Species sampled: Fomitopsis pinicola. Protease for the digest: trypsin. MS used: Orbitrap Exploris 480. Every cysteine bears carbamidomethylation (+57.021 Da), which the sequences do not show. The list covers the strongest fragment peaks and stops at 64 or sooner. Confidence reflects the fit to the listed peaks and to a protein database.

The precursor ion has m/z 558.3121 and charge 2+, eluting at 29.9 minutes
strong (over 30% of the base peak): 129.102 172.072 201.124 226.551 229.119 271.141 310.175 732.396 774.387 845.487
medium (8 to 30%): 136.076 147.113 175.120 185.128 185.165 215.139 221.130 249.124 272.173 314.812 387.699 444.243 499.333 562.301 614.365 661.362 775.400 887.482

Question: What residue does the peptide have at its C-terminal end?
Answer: Arginine (R)

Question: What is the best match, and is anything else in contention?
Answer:
1. NGVLAVANTTR: 0.99

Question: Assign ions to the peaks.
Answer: 172.072 -> b2, 175.120 -> y1, 271.141 -> b3, 562.301 -> y5, 661.362 -> y6, 732.396 -> y7, 845.487 -> y8

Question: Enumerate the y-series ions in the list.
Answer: y1, y5, y6, y7 and y8.

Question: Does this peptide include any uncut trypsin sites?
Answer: No missed sites.